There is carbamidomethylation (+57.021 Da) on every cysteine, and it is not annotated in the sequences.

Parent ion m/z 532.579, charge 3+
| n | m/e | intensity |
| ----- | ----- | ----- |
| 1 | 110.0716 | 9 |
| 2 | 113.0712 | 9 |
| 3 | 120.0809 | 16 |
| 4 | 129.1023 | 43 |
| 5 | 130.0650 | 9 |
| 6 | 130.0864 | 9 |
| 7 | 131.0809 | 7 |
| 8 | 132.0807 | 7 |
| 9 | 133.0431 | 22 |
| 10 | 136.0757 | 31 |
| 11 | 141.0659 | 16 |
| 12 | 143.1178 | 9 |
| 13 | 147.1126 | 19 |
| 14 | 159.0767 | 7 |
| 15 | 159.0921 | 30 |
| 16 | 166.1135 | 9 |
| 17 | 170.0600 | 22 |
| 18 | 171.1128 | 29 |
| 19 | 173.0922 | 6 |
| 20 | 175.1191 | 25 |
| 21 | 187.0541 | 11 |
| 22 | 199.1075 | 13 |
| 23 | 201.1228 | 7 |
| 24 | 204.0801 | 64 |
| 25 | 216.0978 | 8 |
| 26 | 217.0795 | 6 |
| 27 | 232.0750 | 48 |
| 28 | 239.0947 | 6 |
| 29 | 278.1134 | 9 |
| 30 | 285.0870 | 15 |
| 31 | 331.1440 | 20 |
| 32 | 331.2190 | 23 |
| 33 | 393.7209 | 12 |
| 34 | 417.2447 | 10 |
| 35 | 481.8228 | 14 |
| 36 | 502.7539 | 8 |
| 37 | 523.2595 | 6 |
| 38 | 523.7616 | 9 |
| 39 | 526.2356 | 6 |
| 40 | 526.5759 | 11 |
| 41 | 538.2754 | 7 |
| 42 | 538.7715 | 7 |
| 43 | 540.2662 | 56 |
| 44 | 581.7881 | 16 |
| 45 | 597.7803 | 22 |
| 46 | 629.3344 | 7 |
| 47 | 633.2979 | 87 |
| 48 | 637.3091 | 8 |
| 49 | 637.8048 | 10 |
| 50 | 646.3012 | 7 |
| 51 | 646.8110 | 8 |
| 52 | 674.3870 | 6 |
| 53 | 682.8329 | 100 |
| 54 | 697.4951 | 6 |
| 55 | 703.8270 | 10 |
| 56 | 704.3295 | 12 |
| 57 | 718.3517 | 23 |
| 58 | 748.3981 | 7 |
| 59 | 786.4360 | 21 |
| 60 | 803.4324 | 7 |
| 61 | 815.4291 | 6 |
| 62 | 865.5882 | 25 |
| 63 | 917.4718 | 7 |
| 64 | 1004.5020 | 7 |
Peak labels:
- y1, 175.1191
- y2, 331.2190
- y2^2, 166.1135
- y9^2, 540.2662
- y10^2, 597.7803
- y11^2, 633.2979
- y12^2, 682.8329
- y13^2, 718.3517
- b2, 232.0750
- b3, 331.1440
- y5-17, 629.3344
- y7-17, 815.4291
- a1, 133.0431
- a2, 204.0801
- prec-18^3, 526.5759
- internal AV-28, 143.1178
- internal AV, 171.1128
- internal SL, 201.1228
Suggested sequence: CAVADSCSVSLDRR (confident)
PTMs: only the fixed ones
Monoisotopic mass: 1594.7192 Da
Explained intensity: 51%
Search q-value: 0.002

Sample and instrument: The digest was prepared with trypsin.